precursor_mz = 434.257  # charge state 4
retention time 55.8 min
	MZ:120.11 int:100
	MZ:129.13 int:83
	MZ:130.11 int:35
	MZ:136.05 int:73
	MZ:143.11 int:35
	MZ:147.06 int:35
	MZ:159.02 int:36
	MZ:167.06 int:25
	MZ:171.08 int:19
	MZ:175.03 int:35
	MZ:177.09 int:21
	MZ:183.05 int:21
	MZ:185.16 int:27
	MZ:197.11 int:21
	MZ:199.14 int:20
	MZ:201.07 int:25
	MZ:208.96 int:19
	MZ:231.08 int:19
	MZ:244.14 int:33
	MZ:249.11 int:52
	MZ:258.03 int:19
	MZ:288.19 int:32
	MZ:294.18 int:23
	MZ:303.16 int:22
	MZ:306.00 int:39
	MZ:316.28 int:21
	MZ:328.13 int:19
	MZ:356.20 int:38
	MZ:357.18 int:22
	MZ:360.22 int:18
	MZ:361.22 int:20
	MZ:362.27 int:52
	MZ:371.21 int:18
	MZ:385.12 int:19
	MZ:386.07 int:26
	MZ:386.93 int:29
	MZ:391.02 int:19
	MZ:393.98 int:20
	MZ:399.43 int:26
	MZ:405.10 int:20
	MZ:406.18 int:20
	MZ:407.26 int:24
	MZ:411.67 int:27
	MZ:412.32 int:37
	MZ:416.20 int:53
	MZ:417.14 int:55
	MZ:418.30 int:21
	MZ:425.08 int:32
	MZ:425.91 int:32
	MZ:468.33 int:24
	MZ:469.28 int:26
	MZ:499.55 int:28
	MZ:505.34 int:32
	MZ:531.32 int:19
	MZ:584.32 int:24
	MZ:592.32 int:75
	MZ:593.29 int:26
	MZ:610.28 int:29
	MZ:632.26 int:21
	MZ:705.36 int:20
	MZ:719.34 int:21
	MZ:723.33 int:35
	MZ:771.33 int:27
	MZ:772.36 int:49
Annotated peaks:
mz,ion
175.03,y1
288.19,y2
416.20,y3
610.28,y4
723.33,y5
362.27,y5^2
411.67,y6^2
468.33,y7^2
129.13,b3^2
356.20,b4
469.28,b5
584.32,b6
592.32,y4-H2O
705.36,y5-H2O
183.05,b2-NH3
328.13,a4
Suggested sequence: KAGVIDTNLVLH(+57.02)QLR 0.90
Elemental formula: C76H132N24O22; Theoretical neutral mass: 1732.9948 Da; Explained intensity: 30%; Backbone bonds with an ion: 11 of 14; Precursor neutral mass: 1732.999 Da; Stretches of unproven order: K1-G3, T7-N8

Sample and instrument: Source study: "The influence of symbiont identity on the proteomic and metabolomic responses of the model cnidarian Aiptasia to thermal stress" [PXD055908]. Sample: Exaiptasia diaphana. Recorded for this sample: material: host tissue fraction (symbionts removed). The digestion used trypsin. Instrument used: Orbitrap Fusion Lumos. Fragmentation used: HCD. MS2 resolution: low (0.5 m/z tolerance).